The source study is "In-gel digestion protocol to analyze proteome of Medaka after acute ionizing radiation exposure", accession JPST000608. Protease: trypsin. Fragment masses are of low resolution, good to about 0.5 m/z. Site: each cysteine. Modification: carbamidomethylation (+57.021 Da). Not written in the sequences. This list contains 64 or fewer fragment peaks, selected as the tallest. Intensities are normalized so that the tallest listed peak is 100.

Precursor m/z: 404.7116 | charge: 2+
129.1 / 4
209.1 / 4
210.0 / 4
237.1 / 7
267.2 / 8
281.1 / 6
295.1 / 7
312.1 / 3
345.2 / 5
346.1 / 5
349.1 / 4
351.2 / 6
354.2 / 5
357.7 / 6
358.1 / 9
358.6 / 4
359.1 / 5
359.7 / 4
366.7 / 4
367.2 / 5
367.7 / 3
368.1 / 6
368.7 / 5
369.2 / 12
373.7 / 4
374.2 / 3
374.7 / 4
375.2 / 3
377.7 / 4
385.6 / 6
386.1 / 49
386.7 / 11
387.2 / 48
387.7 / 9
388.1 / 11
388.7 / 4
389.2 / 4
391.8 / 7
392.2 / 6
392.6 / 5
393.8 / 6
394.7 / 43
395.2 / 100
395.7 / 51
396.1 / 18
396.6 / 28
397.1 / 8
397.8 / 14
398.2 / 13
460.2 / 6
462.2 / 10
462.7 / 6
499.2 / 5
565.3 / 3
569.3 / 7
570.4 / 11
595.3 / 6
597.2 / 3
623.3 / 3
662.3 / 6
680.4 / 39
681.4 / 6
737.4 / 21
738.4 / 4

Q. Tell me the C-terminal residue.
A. Lysine, symbol K.

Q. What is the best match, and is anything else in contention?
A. AGGYDVVK
Reliability: very strong
Lower-ranked matches: -

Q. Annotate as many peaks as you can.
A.
* 395.7 = precursor-H2O++
* 680.4 = y6
* 737.4 = y7
* 369.2 = y7++
* 460.2 = y4
* 681.4 = y6 isotope
* 345.2 = y3
* 738.4 = y7 isotope
* 349.1 = b4
* 623.3 = y5

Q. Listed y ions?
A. y3, y4, y5, y6 and y7.

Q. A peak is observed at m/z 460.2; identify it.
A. m/z 460.2 is y4: the last 4 residues (DVVK), charge 1+.

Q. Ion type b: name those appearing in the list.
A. b4.

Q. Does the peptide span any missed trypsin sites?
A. It has none.